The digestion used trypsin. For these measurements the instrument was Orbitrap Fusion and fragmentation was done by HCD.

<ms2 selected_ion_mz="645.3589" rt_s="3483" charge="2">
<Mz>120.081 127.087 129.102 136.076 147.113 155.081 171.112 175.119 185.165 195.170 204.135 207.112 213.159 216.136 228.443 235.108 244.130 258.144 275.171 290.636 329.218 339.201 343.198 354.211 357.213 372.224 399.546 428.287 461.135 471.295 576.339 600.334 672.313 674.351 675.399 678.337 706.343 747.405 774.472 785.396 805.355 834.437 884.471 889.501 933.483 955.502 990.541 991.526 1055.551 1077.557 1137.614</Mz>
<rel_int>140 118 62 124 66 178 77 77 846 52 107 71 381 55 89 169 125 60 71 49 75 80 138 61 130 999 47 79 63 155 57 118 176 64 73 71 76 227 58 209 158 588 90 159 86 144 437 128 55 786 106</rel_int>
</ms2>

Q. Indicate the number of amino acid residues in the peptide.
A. Residue count: 13.

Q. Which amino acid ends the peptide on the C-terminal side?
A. Lysine [K].

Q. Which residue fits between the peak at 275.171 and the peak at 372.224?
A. The step is 97.053; proline (P) has residue mass 97.053 and matches it.

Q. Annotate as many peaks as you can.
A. 120.081: immonium F, 129.102: y1-H2O, 147.113: y1, 185.165: a2, 204.135: y2, 207.112: internal SF-CO, 213.159: b2, 235.108: internal SF, 244.130: internal SGV, 258.144: y3-NH3, 275.171: y3, 329.218: a4, 339.201: b4-H2O, 354.211: y4-H2O, 357.213: b4, 372.224: y4, 471.295: y5, 600.334: y6, 747.405: y7, 834.437: y8, 1077.557: y11

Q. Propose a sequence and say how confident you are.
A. VLSGVSFEVPAGK
Match confidence: very strong, 99%
Probable second peptide in the scan: GPFTDVVTTNLK/2 at m/z 646.35, with 155.081: b2, 576.339: y5, 774.472: y7, 889.501: y8, 990.541: y9, 1137.614: y10